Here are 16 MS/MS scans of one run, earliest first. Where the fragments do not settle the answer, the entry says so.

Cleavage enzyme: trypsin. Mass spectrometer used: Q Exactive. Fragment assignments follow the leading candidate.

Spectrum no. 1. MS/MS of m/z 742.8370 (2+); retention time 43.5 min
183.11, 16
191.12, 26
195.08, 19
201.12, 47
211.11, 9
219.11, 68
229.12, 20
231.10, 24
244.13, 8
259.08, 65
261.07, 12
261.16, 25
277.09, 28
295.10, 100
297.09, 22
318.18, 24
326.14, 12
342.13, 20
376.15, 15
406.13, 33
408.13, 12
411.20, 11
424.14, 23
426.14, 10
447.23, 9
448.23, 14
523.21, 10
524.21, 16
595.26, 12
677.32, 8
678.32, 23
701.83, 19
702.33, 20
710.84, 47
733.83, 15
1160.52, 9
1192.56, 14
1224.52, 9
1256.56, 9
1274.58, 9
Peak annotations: 261.16 -> y_2 | 1256.56 -> y_10 | 678.32 -> y_11++ | 229.12 -> b_2 | 1224.52 -> b_10 | 244.13 -> y_2-NH3 | 1192.56 -> y_10-CH4SO | 211.11 -> b_2-H2O | 1160.52 -> b_10-CH4SO | 201.12 -> a_2 | 710.84 -> precursor-CH4SO++ | 733.83 -> precursor-H2O++
Peptide: EVDEQM[+15.9949]LNVQNK with a sodium ion in place of a proton (+21.982 Da); the site is not settled - very low, 25%; or EVDEQM[+15.9949]INVQNK + a sodium ion in place of a proton (+21.982 Da) (site open) - very low, 5%
These differ only by I and L, which have the same mass.

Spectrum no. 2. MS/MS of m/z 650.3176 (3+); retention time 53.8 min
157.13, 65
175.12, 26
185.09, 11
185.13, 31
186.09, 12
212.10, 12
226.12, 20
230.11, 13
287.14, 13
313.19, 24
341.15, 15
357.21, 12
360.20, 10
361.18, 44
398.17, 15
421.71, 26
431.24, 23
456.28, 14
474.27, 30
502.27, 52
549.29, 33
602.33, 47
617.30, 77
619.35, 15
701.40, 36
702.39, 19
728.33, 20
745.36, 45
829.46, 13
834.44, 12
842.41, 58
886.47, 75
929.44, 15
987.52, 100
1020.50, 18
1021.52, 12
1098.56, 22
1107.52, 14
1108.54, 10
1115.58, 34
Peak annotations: 175.12 -> y_1 | 745.36 -> y_14-NH3++ | 287.14 -> a_3
Peptide: ADQQEAPMTARSRTSSGR - very low, 30%

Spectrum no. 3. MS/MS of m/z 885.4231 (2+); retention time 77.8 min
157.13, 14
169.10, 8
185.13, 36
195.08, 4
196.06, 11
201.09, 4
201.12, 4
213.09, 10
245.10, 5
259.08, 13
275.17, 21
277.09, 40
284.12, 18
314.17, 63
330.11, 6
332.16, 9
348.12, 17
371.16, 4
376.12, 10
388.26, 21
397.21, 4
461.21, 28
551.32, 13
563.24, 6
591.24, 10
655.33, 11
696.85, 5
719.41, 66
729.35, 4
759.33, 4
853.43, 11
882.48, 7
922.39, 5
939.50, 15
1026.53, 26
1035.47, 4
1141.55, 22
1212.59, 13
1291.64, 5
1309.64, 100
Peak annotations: no assignments
Peptide: not identified

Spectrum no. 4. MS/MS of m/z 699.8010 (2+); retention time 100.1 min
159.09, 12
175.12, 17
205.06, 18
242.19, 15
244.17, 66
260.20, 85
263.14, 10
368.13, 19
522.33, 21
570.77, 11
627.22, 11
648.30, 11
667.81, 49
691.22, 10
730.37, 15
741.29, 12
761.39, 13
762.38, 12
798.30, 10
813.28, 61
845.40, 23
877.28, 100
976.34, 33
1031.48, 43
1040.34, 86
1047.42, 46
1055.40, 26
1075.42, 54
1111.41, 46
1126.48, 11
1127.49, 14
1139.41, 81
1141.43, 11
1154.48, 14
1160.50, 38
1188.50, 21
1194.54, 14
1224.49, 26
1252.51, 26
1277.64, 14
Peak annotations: 260.20 -> y_2 | 522.33 -> y_4 | 845.40 -> y_7 | 1031.48 -> y_8 | 1194.54 -> y_9 | 205.06 -> b_2 | 368.13 -> b_3 | 691.22 -> b_5 | 877.28 -> b_7 | 1040.34 -> b_8 | 1139.41 -> b_9 | 242.19 -> y_2-H2O | 627.22 -> b_5-CH4SO | 813.28 -> b_7-CH4SO | 976.34 -> b_8-CH4SO | 1075.42 -> b_9-CH4SO | 1188.50 -> b_10-CH4SO | 1111.41 -> a_9 | 667.81 -> precursor-CH4SO++ | 263.14 -> int YV | 159.09 -> immonium W
Peptide: M[+15.9949]GYWDADYVIK + a sodium ion in place of a proton (+21.982 Da) (site open) - fairly high, 90%

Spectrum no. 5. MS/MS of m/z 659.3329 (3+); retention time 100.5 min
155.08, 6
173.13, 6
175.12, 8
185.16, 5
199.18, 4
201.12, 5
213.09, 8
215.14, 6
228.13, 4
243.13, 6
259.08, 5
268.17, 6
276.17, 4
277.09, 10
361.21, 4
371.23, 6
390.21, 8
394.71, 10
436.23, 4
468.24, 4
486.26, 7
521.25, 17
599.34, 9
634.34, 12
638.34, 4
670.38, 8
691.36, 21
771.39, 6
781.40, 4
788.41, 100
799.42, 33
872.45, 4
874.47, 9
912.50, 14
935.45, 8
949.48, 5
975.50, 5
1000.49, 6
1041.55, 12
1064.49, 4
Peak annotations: no assignments
Peptide: unidentified

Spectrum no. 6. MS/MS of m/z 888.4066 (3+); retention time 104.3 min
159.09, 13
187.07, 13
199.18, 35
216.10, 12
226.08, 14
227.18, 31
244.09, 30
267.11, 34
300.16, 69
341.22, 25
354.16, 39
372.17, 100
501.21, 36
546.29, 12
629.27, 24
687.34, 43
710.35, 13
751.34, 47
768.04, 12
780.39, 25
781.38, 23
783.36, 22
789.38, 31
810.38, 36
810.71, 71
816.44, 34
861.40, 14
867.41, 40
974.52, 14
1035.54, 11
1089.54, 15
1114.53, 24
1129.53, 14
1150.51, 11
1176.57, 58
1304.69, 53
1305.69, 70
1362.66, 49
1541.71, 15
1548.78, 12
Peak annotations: 751.34 -> y_7 | 372.17 -> b_3 | 501.21 -> b_4 | 629.27 -> b_5 | 1150.51 -> b_10 | 783.36 -> b_14++ | 687.34 -> y_7-CH4SO | 354.16 -> b_3-H2O | 810.38 -> b_15-NH3++
Peptide: AYHEQLSVAEITNSAFEPASMM[+15.9949]AK, carrying a sodium ion in place of a proton (+21.982 Da) at an undetermined site - very low, 20%; or AYHEQLSVAEITNSAFEPASM[+15.9949]MAK plus a sodium ion in place of a proton (+21.982 Da), site not determined - very low, 20%
Same sequence; the site is what is uncertain.

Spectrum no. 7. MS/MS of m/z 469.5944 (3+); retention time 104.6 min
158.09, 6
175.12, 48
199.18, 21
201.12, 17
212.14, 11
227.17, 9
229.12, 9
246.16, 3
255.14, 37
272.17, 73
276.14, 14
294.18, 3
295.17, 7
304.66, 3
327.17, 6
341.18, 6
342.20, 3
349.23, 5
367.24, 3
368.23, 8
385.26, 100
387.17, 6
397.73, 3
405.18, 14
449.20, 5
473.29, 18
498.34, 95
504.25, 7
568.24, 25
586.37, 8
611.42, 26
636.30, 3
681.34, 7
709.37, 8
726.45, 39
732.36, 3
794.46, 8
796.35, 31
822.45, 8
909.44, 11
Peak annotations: no assignments
Peptide: unidentified

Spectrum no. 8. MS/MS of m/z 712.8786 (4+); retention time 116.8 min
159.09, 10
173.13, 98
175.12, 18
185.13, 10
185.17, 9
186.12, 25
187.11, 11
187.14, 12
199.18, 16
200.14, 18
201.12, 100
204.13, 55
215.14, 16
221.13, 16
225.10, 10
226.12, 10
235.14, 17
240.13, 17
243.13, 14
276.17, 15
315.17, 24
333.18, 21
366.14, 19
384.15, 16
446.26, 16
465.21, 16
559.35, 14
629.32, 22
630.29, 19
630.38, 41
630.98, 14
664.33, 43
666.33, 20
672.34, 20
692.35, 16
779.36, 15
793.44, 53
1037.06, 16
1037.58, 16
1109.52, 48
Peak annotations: 204.13 -> y_2 | 333.18 -> y_3 | 446.26 -> y_4 | 559.35 -> y_5 | 630.38 -> y_6 | 793.44 -> y_7 | 1037.06 -> y_20++ | 629.32 -> b_12++ | 186.12 -> y_2-H2O | 187.11 -> y_2-NH3 | 315.17 -> y_3-H2O | 384.15 -> b_4-H2O | 630.29 -> b_6-H2O
Peptide: QN[+0.9840]GTVFKPGNNVGIGKDNTLYALIEGK - low, 40%; or QNGTVFKPGNNVGIGKDNTLYALIEGK at M+1 - very low, 30%; or QNGTVFKPGN[+0.9840]NVGIGKDNTLYALIEGK - very low, 10%; or QNGTVFKPGNN[+0.9840]VGIGKDNTLYALIEGK - very low, 5%
The extra dalton could be deamidation or an isotope peak.

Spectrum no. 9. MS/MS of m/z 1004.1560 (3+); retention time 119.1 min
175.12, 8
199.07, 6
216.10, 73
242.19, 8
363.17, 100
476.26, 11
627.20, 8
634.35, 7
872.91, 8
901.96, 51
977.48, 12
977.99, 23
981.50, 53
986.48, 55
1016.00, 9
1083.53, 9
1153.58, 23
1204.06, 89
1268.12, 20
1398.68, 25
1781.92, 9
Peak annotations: 175.12 -> y_1 | 981.50 -> y_9 | 1153.58 -> y_11 | 1204.06 -> y_22++ | 1268.12 -> y_23++ | 216.10 -> b_2 | 363.17 -> b_3 | 476.26 -> b_4 | 872.91 -> b_15++ | 199.07 -> b_2-NH3 | 242.19 -> int IK | 627.20 -> int PYND[+21.9819]D
Peptide: SQFIKPYNDDPFVGNLATPVSTSSFTR with a sodium ion in place of a proton (+21.982 Da) (unlocalised) - low, 40%

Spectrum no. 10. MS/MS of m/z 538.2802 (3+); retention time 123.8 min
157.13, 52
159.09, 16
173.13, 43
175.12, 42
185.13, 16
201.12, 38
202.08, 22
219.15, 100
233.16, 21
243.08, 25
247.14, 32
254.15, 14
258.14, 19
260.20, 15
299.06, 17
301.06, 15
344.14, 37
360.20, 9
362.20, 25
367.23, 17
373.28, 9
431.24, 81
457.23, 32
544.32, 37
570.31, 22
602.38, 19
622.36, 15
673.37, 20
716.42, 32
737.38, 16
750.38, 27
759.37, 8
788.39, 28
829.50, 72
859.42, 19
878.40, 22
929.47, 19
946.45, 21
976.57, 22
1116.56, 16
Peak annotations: 362.20 -> y_3 | 622.36 -> y_5 | 759.37 -> y_6 | 929.47 -> y_8 | 750.38 -> y_13++ | 201.12 -> b_2 | 258.14 -> y_2-NH3 | 173.13 -> a_2
Peptide: ISNLQQAVDFISQK and a sodium ion in place of a proton (+21.982 Da), position not fixed by the fragments - low, 40%

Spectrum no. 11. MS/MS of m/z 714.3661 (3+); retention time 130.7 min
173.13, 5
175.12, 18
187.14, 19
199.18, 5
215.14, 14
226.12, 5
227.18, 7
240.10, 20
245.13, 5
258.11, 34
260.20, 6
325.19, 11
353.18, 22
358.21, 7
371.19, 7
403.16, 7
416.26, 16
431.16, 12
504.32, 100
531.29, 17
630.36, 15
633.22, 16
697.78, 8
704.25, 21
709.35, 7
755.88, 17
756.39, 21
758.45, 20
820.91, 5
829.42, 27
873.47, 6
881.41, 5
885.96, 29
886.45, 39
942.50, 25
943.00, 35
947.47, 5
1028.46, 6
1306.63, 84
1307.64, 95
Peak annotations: 175.12 -> y_1 | 416.26 -> y_3 | 531.29 -> y_4 | 630.36 -> y_5 | 758.45 -> y_6 | 873.47 -> y_7 | 755.88 -> y_12++ | 829.42 -> y_13++ | 885.96 -> y_14++ | 942.50 -> y_15++ | 258.11 -> b_2 | 371.19 -> b_3 | 756.39 -> b_12++ | 820.91 -> y_13-NH3++ | 240.10 -> b_2-H2O | 353.18 -> b_3-H2O | 358.21 -> int IFP | 886.45 -> y_14++ isotope | 943.00 -> y_15++ isotope
Peptide: EQIIFPEIEFDKVDQIR and a sodium ion in place of a proton (+21.982 Da), position not fixed by the fragments - fairly high, 90%

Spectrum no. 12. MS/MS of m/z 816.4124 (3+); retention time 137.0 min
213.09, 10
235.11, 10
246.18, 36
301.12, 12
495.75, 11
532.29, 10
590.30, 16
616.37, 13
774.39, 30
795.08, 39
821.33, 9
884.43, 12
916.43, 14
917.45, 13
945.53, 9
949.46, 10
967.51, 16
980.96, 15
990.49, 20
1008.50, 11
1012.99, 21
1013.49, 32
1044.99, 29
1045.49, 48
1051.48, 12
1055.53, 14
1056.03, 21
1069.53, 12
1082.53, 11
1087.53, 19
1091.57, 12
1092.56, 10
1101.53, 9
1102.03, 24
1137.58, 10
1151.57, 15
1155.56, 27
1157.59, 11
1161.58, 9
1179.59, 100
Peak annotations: 246.18 -> y_2 | 616.37 -> y_5 | 945.53 -> y_8 | 1082.53 -> y_9 | 1179.59 -> y_10 | 590.30 -> y_10++ | 774.39 -> b_7 | 1008.50 -> b_9 | 1155.56 -> b_10 | 916.43 -> b_16++ | 980.96 -> b_17++ | 1044.99 -> b_18++ | 1101.53 -> b_19++ | 1161.58 -> y_10-H2O | 990.49 -> b_9-H2O | 495.75 -> b_9-H2O++ | 1091.57 -> b_10-CH4SO | 795.08 -> precursor-CH4SO+++ | 235.11 -> int FS | 1045.49 -> b_18++ isotope
Peptide: M[+15.9949]RLTQGAFSFLPDLTDEQIVK with a sodium ion in place of a proton (+21.982 Da) (unlocalised) - fairly high, 90%

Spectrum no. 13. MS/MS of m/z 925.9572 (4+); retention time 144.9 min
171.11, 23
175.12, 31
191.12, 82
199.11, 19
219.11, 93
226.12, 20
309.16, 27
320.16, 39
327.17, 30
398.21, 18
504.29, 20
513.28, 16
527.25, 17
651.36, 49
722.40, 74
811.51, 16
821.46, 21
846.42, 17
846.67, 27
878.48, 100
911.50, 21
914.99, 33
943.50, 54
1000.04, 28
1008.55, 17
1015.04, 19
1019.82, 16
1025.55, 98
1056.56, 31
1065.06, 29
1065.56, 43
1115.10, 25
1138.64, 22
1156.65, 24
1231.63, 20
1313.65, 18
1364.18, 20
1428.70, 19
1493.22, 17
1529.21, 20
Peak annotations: 175.12 -> y_1 | 504.29 -> y_4 | 651.36 -> y_5 | 722.40 -> y_6 | 821.46 -> y_7 | 878.48 -> y_8 | 1025.55 -> y_9 | 513.28 -> y_9++ | 1065.06 -> y_18++ | 1231.63 -> y_21++ | 219.11 -> b_2 | 320.16 -> b_3 | 191.12 -> a_2 | 171.11 -> int VA | 199.11 -> int TP | 309.16 -> int PTQ-H2O | 327.17 -> int PTQ | 398.21 -> int PTQA | 527.25 -> int PTQAE | 1065.56 -> y_18++ isotope
Peptide: AFTPTQAEETYSM[+15.9949]VTANR[+14.0157]FWSQVFGVAFSNKR - very low, 25%

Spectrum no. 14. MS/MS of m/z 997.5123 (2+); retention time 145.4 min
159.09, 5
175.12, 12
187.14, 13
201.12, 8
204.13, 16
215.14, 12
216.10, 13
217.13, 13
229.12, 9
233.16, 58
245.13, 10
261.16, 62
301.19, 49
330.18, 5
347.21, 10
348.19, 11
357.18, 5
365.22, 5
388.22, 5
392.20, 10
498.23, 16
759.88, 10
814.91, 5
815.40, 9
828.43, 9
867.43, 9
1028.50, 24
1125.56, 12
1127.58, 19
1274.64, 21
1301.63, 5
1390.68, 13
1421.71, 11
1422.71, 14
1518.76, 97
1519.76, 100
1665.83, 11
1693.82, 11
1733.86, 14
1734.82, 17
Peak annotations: 204.13 -> y_2 | 301.19 -> y_3 | 388.22 -> y_4 | 1028.50 -> y_10 | 1127.58 -> y_11 | 1274.64 -> y_12 | 1421.71 -> y_13 | 1518.76 -> y_14 | 759.88 -> y_14++ | 1733.86 -> y_16 | 261.16 -> b_2 | 348.19 -> b_3 | 1693.82 -> b_15 | 814.91 -> y_15-H2O++ | 815.40 -> y_15-NH3++ | 330.18 -> b_3-H2O | 233.16 -> a_2 | 1665.83 -> a_15 | 201.12 -> int LS | 216.10 -> int SQ | 217.13 -> int PF-CO | 245.13 -> int PF | 392.20 -> int PFF | 1422.71 -> y_13 isotope | 1519.76 -> y_14 isotope
Peptide: FLSQPFFVAEIFTGSPGK + a sodium ion in place of a proton (+21.982 Da) (site open) - fairly high, 90%

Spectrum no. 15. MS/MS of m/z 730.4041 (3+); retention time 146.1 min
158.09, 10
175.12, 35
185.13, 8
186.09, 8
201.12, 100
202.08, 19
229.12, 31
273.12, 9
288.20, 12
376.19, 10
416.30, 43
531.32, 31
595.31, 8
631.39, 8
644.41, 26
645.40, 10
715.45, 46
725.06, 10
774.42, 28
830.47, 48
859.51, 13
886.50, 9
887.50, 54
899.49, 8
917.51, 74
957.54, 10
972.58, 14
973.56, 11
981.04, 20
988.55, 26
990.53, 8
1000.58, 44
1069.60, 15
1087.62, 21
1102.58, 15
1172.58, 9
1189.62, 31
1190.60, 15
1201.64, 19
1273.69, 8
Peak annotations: 175.12 -> y_1 | 288.20 -> y_2 | 416.30 -> y_3 | 531.32 -> y_4 | 644.41 -> y_5 | 715.45 -> y_6 | 830.47 -> y_7 | 917.51 -> y_8 | 988.55 -> y_9 | 1102.58 -> y_10 | 1189.62 -> y_11 | 595.31 -> y_11++ | 981.04 -> y_17++ | 229.12 -> b_2 | 376.19 -> b_3 | 774.42 -> b_6 | 887.50 -> b_7 | 1000.58 -> b_8 | 1087.62 -> b_9 | 158.09 -> y_1-NH3 | 899.49 -> y_8-H2O | 1172.58 -> y_11-NH3 | 1069.60 -> b_9-H2O | 201.12 -> a_2 | 859.51 -> a_7 | 185.13 -> int AL | 186.09 -> int NA | 202.08 -> int SN | 273.12 -> int SNA
Peptide: DIFLRELISNASDALDKIR - very low, 35%; or EVFLRELISNASDALDKLR - very low, 10%
More than one sequence is compatible with the scan.

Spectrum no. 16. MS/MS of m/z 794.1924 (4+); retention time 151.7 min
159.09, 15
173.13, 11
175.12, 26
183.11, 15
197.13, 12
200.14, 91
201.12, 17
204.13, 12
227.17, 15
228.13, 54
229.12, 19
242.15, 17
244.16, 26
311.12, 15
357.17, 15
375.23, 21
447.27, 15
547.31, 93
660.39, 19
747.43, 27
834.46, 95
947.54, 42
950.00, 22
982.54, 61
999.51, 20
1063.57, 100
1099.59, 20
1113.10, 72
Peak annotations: 175.12 -> y_1 | 375.23 -> y_3 | 547.31 -> y_5 | 660.39 -> y_6 | 747.43 -> y_7 | 834.46 -> y_8 | 947.54 -> y_9 | 242.15 -> b_2 | 357.17 -> b_3 | 1063.57 -> b_18++ | 1113.10 -> b_19++ | 173.13 -> int IS-CO | 183.11 -> int IS-H2O | 200.14 -> int NL-CO | 201.12 -> int IS | 228.13 -> int NL | 229.12 -> int LD
Peptide: QLDIERPTYTNLNRLVAQVISSLTASLR at M+2 - fairly high, 90%
Modified residues: none; Chemical formula: C138H235N41O44